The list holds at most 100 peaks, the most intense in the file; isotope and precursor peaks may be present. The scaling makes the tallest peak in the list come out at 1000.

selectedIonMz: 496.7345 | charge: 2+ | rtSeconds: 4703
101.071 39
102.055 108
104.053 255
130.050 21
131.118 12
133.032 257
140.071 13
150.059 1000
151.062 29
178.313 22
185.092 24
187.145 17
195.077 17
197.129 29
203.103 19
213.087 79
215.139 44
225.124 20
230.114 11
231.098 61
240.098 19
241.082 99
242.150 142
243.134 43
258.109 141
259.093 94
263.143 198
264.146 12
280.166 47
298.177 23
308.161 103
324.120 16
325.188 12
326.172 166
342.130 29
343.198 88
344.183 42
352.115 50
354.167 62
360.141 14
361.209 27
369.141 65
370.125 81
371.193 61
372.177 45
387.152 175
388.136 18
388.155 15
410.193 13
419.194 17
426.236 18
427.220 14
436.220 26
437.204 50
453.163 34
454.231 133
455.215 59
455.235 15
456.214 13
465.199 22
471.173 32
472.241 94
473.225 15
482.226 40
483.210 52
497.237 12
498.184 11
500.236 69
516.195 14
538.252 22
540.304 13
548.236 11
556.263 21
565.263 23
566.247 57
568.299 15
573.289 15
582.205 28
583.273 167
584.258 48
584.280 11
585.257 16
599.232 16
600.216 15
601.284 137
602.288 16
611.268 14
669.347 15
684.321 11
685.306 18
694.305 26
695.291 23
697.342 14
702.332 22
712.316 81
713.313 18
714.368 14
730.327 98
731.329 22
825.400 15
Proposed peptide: ETLQEELM - confident
Molecular formula: C41H69N9O17S
Theoretical neutral mass: 991.4532 Da
Precursor error: +1.2 ppm
Bonds covered: 6 of 7
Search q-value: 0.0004
Protein's organism: Homo sapiens
Neutral mass: 991.454 Da
Specificity: one end was not made by the enzyme
Order taken from the database: E1-T2
Annotated peaks: 101.071 imm. Q; 102.055 a1; 104.053 imm. M; 150.059 y1; 151.062 y1 isotope; 187.145 internal TL-CO; 197.129 internal TL-H2O; 203.103 a2; 213.087 b2-H2O; 215.139 internal TL; 225.124 internal EL-H2O; 230.114 internal QE-CO; 231.098 b2; 240.098 internal QE-H2O; 241.082 internal EE-H2O; 242.150 internal LQ; 243.134 internal EL; 258.109 internal QE; 259.093 internal EE; 263.143 y2; 264.146 y2 isotope; 325.188 internal TLQ-H2O; 326.172 b3-H2O; 343.198 internal TLQ; 344.183 b3; 354.167 internal EEL-H2O; 369.141 internal QEE-H2O; 371.193 internal LQE; 372.177 internal EEL; 387.152 internal QEE; 388.155 internal QEE isotope; 454.231 b4-H2O; 455.215 b4-NH3; 455.235 b4-H2O isotope; 456.214 b4-NH3 isotope; 472.241 b4; 500.236 internal LQEE; 573.289 a5; 583.273 b5-H2O; 584.258 b5-NH3; 584.280 b5-H2O isotope; 585.257 b5-NH3 isotope; 601.284 b5; 602.288 b5 isotope; 702.332 a6; 712.316 b6-H2O; 713.313 b6-H2O isotope; 730.327 b6; 731.329 b6 isotope; 825.400 b7-H2O

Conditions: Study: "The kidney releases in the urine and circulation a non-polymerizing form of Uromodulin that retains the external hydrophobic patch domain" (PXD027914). The material is from Homo sapiens. Recorded for this sample: method: Orbitrap Fusion Lumos, chymotrypsin digest, EThcD. Enzymatic digestion was performed using chymotrypsin. Precursor fragmentation: HCD.